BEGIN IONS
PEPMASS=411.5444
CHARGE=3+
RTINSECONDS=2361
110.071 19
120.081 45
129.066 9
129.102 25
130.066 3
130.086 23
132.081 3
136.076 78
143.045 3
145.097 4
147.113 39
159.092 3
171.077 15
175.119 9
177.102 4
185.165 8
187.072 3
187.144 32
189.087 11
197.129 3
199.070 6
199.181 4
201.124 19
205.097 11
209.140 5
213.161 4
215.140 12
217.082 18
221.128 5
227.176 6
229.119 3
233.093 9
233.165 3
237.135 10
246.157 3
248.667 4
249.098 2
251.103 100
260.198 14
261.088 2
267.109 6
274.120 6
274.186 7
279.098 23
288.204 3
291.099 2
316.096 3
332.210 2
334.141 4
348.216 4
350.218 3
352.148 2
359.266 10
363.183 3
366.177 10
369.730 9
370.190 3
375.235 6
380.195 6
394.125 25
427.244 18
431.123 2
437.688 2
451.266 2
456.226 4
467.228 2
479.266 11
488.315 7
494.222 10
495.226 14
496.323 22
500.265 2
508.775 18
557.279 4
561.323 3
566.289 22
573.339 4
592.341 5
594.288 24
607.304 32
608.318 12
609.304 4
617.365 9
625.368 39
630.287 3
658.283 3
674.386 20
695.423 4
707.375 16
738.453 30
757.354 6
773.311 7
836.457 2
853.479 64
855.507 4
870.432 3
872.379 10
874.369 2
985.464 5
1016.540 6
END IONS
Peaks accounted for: 110.071 (imm(H)) | 129.102 (y1-H2O) | 130.086 (y1-NH3) | 136.076 (imm(Y)) | 147.113 (y1) | 189.087 (a2) | 199.070 (b2-H2O) | 217.082 (b2) | 248.667 (y4++) | 260.198 (y2) | 350.218 (HVI internal) | 352.148 (a3) | 359.266 (y3) | 366.177 (EHV internal) | 369.730 (y6++) | 380.195 (IEH internal) | 394.125 (N[Deamidated]YD internal) | 427.244 (y7++) | 437.688 (b7++) | 479.266 (IEHV internal) | 496.323 (y4) | 500.265 (y8-NH3++) | 508.775 (y8++) | 557.279 (y9-H2O++) | 566.289 (y9++) | 625.368 (y5) | 738.453 (y6) | 836.457 (y7-NH3) | 853.479 (y7) | 1016.540 (y8)
Sequences that fit:
1. TN[Deamidated]YDIEHVIK [secure, 99%]
Mods: deamidation on N2; Molecular formula: C55H85N13O19; Share of listed intensity explained: 46%; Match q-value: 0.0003; Species: Mus musculus; Observed mass: 1231.611 Da; Order not shown by the fragments: none

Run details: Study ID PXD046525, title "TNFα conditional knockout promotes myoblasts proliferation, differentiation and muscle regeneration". The biological material was derived from Mus musculus. Conditions of this sample: material: primary myoblasts; genotype: floxed control (Tnf flox); time: 2 days differentiation; extract: nuclear protein fraction. Protease: trypsin. Instrument and fragmentation method: Orbitrap Exploris 480, HCD.